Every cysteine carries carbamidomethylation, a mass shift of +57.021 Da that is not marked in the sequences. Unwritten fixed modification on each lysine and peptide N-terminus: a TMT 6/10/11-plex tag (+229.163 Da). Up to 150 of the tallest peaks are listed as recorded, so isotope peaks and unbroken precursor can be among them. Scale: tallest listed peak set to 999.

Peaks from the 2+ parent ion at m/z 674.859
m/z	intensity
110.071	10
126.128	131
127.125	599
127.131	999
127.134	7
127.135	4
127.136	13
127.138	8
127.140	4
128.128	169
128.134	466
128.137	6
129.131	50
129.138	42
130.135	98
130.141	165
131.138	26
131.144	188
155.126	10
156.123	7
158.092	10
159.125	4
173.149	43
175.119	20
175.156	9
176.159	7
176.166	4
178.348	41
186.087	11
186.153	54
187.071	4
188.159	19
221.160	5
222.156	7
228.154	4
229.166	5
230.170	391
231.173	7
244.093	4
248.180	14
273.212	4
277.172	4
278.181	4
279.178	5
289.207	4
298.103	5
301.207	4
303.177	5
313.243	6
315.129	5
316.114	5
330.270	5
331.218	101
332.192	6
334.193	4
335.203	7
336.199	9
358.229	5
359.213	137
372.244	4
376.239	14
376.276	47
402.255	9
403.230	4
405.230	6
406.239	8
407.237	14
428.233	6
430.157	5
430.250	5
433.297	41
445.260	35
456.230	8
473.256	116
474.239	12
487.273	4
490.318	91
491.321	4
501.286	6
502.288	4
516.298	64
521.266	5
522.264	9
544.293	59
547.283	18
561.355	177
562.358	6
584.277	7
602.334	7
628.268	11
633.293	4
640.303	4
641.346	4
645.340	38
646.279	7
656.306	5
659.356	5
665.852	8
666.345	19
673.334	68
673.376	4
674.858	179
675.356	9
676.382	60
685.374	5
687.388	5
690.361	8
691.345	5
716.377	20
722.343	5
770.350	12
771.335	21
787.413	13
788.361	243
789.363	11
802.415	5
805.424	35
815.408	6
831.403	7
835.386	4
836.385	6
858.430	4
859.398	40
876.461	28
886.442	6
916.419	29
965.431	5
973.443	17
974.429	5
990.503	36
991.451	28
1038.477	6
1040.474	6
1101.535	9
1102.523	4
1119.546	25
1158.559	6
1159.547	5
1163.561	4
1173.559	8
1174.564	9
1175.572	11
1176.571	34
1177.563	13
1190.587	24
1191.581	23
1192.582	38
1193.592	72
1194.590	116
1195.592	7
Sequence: ENAEDAGGK, confident
Mods: only the fixed ones
Matched intensity: 81%
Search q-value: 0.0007
Protein match: [F-actin]-monooxygenase MICAL1 (MICAL1, Q8TDZ2)
Residues: 649-657
Taxon: Homo sapiens
Stretches of unproven order: E4-D5
Peaks accounted for: 126.128 (tag reporter), 127.125 (tag reporter), 127.131 (tag reporter), 127.134 (tag reporter), 127.135 (tag reporter), 127.136 (tag reporter), 127.138 (tag reporter), 128.128 (tag reporter), 128.134 (tag reporter), 128.137 (tag reporter), 129.131 (tag reporter), 129.138 (tag reporter), 130.135 (tag reporter), 130.141 (tag reporter), 131.138 (tag reporter), 131.144 (tag reporter), 158.092 (int NA-CO), 186.087 (int NA), 187.071 (int DA), 230.170 (tag ion), 231.173 (tag ion isotope), 244.093 (int DAG), 298.103 (int AED-H2O), 315.129 (int NAE), 316.114 (int AED), 331.218 (a1), 359.213 (b1), 376.276 (y1), 430.157 (int NAED), 433.297 (y2), 445.260 (a2), 456.230 (b2-NH3), 473.256 (b2), 490.318 (y3), 491.321 (y3 isotope), 516.298 (a3), 544.293 (b3), 561.355 (y4), 562.358 (y4 isotope), 656.306 (b4-NH3), 659.356 (y5-NH3), 665.852 (prec-H2O++), 666.345 (prec-NH3++), 674.858 (prec++), 675.356 (prec++ isotope), 770.350 (b5-H2O), 771.335 (b5-NH3), 787.413 (y6-H2O), 788.361 (b5), 789.363 (b5 isotope), 805.424 (y6), 831.403 (a6), 859.398 (b6), 876.461 (y7), 916.419 (b7), 973.443 (b8), 990.503 (y8)

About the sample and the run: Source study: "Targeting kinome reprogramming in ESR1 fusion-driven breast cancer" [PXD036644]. Species listed for the study: Homo sapiens and Mus musculus. The sample: material: patient-derived xenograft tumor; clinical group: ER-positive breast cancer; fraction: 05. Enzyme used for proteolysis: trypsin. Fragmentation: HCD; instrument: LTQ Orbitrap.